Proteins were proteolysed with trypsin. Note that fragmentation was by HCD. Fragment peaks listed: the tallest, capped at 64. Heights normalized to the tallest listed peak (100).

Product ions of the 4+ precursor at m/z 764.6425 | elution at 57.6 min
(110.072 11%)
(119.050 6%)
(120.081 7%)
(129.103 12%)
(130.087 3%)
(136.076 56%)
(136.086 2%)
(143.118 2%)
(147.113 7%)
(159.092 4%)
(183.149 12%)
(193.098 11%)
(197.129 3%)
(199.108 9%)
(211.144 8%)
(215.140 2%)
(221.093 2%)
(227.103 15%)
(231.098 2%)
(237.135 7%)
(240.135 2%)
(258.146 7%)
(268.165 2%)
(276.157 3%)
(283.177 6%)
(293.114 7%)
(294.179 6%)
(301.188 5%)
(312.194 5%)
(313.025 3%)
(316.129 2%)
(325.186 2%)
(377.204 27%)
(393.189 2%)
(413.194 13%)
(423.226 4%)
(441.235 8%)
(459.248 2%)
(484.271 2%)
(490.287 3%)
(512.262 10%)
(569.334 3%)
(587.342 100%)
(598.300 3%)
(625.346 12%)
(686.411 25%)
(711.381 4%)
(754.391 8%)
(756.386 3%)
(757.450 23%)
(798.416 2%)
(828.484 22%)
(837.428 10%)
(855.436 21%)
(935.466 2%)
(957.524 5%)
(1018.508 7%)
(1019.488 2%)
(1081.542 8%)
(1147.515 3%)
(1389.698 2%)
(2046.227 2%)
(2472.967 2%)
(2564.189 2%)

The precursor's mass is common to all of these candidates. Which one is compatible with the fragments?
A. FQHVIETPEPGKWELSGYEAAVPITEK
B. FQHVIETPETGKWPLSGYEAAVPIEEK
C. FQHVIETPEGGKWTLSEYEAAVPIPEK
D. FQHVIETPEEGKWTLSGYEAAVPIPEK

A (FQHVIETPEPGKWELSGYEAAVPITEK). Matched ions (b and y): 16 for A, 8 for B, 9 for C and 8 for D.

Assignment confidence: 0.99
Interpreted peaks:
147.113,y1
276.157,y2
377.204,y3
490.287,y4
587.342,y5
294.179,y5²⁺
686.411,y6
757.450,y7
828.484,y8
957.524,y9
413.194,b3
512.262,b4
625.346,b5
754.391,b6
855.436,b7
1081.542,b9
129.103,y1-H2O
130.087,y1-NH3
258.146,y2-H2O
237.135,y4-NH3²⁺
569.334,y5-H2O
837.428,b7-H2O
935.466,b8-NH3
484.271,a4
183.149,PI-CO internal
193.098,GY-CO internal
197.129,VP internal
199.108,TP internal
211.144,PI internal
215.140,IT internal
221.093,GY internal
227.103,PE internal
231.098,ET internal
268.165,AVP internal
283.177,PGK internal
293.114,YE internal
312.194,PIT internal
316.129,WE internal
441.235,IETP internal
598.300,PGKWE internal
711.381,PGKWEL internal
110.072,imm H
120.081,imm F
136.076,imm Y
159.092,imm W